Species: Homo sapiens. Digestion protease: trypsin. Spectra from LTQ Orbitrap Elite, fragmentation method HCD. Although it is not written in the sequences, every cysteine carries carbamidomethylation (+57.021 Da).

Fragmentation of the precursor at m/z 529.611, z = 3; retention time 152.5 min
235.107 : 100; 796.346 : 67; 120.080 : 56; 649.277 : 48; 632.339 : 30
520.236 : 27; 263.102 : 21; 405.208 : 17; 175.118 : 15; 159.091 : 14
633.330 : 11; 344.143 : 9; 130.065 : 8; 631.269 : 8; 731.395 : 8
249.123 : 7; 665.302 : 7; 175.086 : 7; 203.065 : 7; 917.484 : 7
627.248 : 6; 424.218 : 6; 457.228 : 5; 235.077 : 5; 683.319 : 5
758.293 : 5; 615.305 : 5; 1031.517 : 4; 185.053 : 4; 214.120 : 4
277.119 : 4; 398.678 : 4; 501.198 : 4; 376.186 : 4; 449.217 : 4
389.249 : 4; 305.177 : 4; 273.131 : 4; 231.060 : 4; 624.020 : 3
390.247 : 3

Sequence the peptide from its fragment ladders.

Charge 3+ and m/z 529.611 put the neutral mass of the precursor at 1585.811 Da.

y-ion series, C-terminus onward, starting at 19.018 (water plus a proton):
y1 175.118: +156.100 = R
y3 389.249: +214.131 = perhaps L/I + T (order unknown)
y5 632.339: +243.090 = perhaps D + Q, or E + N, or G + W (order unknown)
y6 731.395: +99.056 = V
y7 917.484: +186.089 = W
y8 1031.517: +114.033 = N
The whole peptide (MH+) lies 555.30 above the last y ion, matching a gap of unknown composition

With a proton (1.007) as the starting point, the b ladder from the N-terminus reads:
b2 231.060: +230.053 = maybe D + D
b3 344.143: +113.083 = L/I
b4 457.228: +113.085 = L/I

Between the cleavages of b 457.228 and y 1031.517, by the precursor mass: 99.08 = V

Partial sequence: (230.053 Da)LLVNWV(243.090 Da)(214.131 Da)R. L = Leu or Ile.

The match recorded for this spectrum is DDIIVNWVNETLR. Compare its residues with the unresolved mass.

DD weighs 230.054, for the gap of 230.053.
NE weighs 243.086, for the gap of 243.090.
TL weighs 214.132, for the gap of 214.131.
The whole peptide comes to 1585.810 Da, against 1585.811 measured.

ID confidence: very high, 99%
Peak annotations: y1 = 175.118 | y3 = 389.249 | y5 = 632.339 | y6 = 731.395 | y7 = 917.484 | y8 = 1031.517 | b2 = 231.060 | b3 = 344.143 | b4 = 457.228 | y5-NH3 = 615.305 | a2 = 203.065 | immonium W = 159.091